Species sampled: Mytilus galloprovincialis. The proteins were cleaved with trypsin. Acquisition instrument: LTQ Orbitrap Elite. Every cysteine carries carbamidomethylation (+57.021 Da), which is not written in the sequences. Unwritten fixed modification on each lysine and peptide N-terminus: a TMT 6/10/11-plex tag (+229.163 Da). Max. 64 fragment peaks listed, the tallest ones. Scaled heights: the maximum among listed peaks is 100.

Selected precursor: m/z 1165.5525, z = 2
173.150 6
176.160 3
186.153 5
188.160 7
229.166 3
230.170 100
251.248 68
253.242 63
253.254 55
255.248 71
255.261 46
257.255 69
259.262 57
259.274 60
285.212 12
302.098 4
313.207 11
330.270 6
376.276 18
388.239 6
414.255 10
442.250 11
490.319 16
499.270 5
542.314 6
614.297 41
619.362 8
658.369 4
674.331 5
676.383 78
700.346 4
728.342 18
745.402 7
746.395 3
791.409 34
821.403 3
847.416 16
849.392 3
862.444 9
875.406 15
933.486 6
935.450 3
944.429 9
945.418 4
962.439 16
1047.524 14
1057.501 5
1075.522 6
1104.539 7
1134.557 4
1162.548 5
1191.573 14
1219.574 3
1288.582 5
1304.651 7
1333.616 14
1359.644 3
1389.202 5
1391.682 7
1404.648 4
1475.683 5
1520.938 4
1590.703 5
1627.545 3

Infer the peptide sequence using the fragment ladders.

Precursor (2+) at m/z 1165.5525: neutral mass 2329.090 Da.

For the y series, read from the C-terminus and start from water plus a proton (19.018):
y1 376.276: +357.258 = K(+229.16)
y2 490.319: +114.043 = N
y3 619.362: +129.043 = E
y4 676.383: +57.021 = G
y5 791.409: +115.026 = maybe D
y6 862.444: +71.035 = A
y7 933.486: +71.042 = A
y8 1047.524: +114.038 = N
y9 1104.539: +57.015 = G
y10 1191.573: +87.034 = S
y11 1304.651: +113.078 = L/I
y12 1391.682: +87.031 = S
Subtracting the last y ion from MH+: 938.42 = an unresolved gap

From these steps alone: [938.42]SLSGNAA[115.026]GENK. Each L may be isoleucine.

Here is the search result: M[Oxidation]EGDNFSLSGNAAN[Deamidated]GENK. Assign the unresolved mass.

[TMT6plex]-M[Oxidation]EGDNF accounts for the 938.42 gap (calc. 938.401).
N[Deamidated] accounts for the 115.026 gap (calc. 115.027).
Calculated mass 2329.090 Da; observed 2329.090 Da.

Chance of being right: 0.99
Peak identities:
  230.170 cleaved tag
  302.098 int EGD
  376.276 y1
  442.250 b2-CH4SO
  490.319 y2
  499.270 b3-CH4SO
  614.297 b4-CH4SO
  619.362 y3
  658.369 y4-H2O
  676.383 y4
  728.342 b5-CH4SO
  791.409 y5
  862.444 y6
  875.406 y15-H2O++
  933.486 y7
  962.439 b7-CH4SO
  1047.524 y8
  1075.522 b8-CH4SO
  1104.539 y9
  1191.573 y10
  1219.574 b10-CH4SO
  1304.651 y11
  1333.616 b11-CH4SO
  1391.682 y12
  1404.648 b12-CH4SO